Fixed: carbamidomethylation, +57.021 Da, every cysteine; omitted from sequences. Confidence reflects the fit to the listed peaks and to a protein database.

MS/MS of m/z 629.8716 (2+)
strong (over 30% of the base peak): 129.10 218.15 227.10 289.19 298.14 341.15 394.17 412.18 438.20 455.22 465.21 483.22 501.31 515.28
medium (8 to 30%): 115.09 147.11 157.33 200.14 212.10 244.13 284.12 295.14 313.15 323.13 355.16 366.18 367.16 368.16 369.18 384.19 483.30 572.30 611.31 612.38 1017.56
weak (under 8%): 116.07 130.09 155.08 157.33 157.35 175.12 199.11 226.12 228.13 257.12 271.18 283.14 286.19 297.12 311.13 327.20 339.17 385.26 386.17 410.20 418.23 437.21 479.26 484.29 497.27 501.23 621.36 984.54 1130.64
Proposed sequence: KIEQELTAAKK
Estimated confidence: fair
Could also be: VRLDRLSEAAK as its M+1 isotope (speculative)
The evidence is split between these peptides.
Measured neutral mass: 1257.729 Da
Identified fragments (top candidate):
ion	m/z
y1-18	129.10
y1	147.11
b5-17	611.31
y9	1017.56
y1-17	130.09
y10	1130.64
precursor-17^2	621.36
b9	984.54

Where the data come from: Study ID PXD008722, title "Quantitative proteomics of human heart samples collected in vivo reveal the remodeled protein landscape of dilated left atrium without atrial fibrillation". Organism: Homo sapiens. Experimental condition: material: right atrium biopsy; clinical group: mitral valve regurgitation; fraction: 10. Digest: trypsin. These are HCD spectra acquired on Q Exactive.